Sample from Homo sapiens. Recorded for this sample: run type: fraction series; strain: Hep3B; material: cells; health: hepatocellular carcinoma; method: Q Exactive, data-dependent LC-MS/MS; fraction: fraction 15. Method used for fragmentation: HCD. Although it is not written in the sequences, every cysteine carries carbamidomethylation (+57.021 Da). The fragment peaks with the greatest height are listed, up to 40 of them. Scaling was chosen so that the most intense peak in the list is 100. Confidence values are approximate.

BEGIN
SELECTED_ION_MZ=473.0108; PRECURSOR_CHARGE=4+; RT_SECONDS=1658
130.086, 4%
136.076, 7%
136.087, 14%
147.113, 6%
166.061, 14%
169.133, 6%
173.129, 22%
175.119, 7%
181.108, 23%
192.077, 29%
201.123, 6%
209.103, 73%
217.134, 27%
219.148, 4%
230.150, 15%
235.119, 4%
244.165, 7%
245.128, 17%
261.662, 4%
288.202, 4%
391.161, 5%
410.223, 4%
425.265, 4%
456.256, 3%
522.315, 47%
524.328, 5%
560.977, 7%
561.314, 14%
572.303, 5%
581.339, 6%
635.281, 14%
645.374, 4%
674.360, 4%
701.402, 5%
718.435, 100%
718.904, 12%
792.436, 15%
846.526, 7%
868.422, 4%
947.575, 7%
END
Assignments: [(175.119, "y1 +R"), (288.202, "y2 +L"), (425.265, "y3 +H"), (522.315, "y4 +P"), (261.662, "y4++"), (718.435, "y6 +PV"), (846.526, "y7 +K"), (947.575, "y8 +T"), (581.339, "y10++ +DV"), (645.374, "y11++ +Q"), (718.904, "y12++ +F"), (792.436, "y13++ +F"), (560.977, "y14+++ +P"), (209.103, "b2 +AH"), (572.303, "b15+++"), (701.402, "y6-NH3"), (181.108, "a2"), (173.129, "int(VT-CO)"), (201.123, "int(VT)"), (217.134, "int(PF-CO)"), (230.150, "int(TK)"), (235.119, "int(HP)"), (245.128, "int(PF)"), (391.161, "int(FQD)"), (635.281, "int(PFFQD)"), (561.314, "y14+++ isotope")]
ID: AHPFFQDVTKPVPHLR
Reliability: 0.99
Lower-ranked matches: n/a
Formula: C89H133N25O21
Calculated mass: 1888.0108 Da
Cleavages seen: 12 of 15
Protein's organism: Homo sapiens
Neutral mass: 1888.014 Da